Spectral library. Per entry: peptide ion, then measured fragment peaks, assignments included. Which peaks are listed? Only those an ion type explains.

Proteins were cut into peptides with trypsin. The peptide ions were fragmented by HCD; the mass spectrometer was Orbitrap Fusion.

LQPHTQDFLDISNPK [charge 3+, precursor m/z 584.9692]
[147.113, 20] y1+
[225.124, 31] b2-NH3+
[226.155, 19] y2-H2O+
[242.150, 39] b2+
[244.166, 100] y2+
[341.182, 22] y3-NH3+
[445.241, 39] y4+
[558.324, 35] y5+
[579.253, 48] internal-PHTQD
[673.351, 81] y6+
[707.854, 17] y12++
[726.323, 15] internal-PHTQDF
[786.436, 37] y7+
[820.395, 25] b7+
[933.508, 15] y8+
[967.461, 23] b8+
[1277.635, 21] y11+
How sure: 99%

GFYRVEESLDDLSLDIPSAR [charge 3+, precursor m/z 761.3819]
[173.129, 20] internal-SL-CO
[175.119, 18] y1+
[177.102, 9] a2+
[201.123, 31] internal-SL
[229.118, 13] internal-VE
[231.061, 7] internal-DD
[298.140, 7] internal-SLD-H2O
[316.151, 16] internal-SLD
[344.146, 14] internal-LDD
[413.215, 18] y4-NH3+
[430.241, 100] y4+
[431.178, 9] internal-SLDD
[524.260, 11] b4+
[543.325, 88] y5+
[623.326, 6] b5+
[658.352, 90] y6+
[752.373, 24] b6+
[771.435, 40] y7+
[853.419, 7] a7+
[858.468, 81] y8+
[881.417, 35] b7+
[950.439, 14] b8-H2O+
[968.448, 34] b8+
[1053.532, 7] a9+
[1081.532, 12] b9+
[1086.576, 10] y10+
[1196.555, 16] b10+
[1201.604, 10] y11+
[1294.562, 8] b11-NH3+
[1311.583, 68] b11+
[1312.586, 74] b11+ 13C
[1493.691, 16] b13-H2O+
How sure: 99%

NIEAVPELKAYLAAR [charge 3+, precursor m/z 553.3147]
[171.113, 5] internal-AV
[173.092, 9] internal-EA-CO
[175.119, 15] y1+
[183.077, 8] internal-EA-H2O
[199.108, 13] internal-PE-CO
[200.139, 100] a2+
[201.087, 27] internal-EA
[215.139, 15] internal-IE-CO
[227.103, 37] internal-PE
[228.134, 16] b2+
[242.186, 9] internal-LK
[243.134, 9] internal-IE
[314.170, 5] internal-IEA
[340.187, 18] internal-PEL
[430.278, 7] y4+
[453.281, 5] y8++
[453.783, 5] y8++ 13C
[566.330, 85] y10++
[593.342, 21] y5+
[615.865, 9] y11++
[664.378, 42] y6+
[706.898, 7] b13++
[715.905, 7] y13++
[792.473, 30] y7+
[905.555, 23] y8+
[1034.600, 8] y9+
[1131.652, 62] y10+
How sure: 99%